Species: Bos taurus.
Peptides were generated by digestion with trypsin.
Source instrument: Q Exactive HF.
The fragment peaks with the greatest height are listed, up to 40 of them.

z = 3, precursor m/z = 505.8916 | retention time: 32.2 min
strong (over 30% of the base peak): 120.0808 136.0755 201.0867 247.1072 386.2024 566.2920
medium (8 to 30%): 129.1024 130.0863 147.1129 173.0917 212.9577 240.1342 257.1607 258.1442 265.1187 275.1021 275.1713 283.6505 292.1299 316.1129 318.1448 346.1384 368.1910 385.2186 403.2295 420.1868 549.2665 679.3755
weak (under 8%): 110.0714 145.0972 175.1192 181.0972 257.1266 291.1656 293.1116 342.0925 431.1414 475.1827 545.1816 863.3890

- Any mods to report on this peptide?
  The answer is no.

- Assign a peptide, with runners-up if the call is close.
  EYAEDDNIYQQK, probability 99%

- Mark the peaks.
  566.29 y4 | 136.08 imm Y | 386.20 y3-NH3 | 201.09 int. AE | 129.10 y1-H2O | 275.17 y2 | 258.14 y2-NH3 | 385.22 y3-H2O | 147.11 y1 | 257.16 y2-H2O | 265.12 a2 | 346.14 b3-H2O | 275.10 b2-H2O | 173.09 int. AE-CO | 292.13 int. YQ | 679.38 y5 | 130.09 y1-NH3 | 403.23 y3 | 549.27 y4-NH3 | 283.65 y4++ | 316.11 int. AED | 420.19 int. YQQ | 475.18 b4-H2O | 431.14 int. AEDD | 257.13 int. QQ | 293.11 b2

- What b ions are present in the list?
  b2.

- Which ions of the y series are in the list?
  y1, y2, y3, y4 and y5.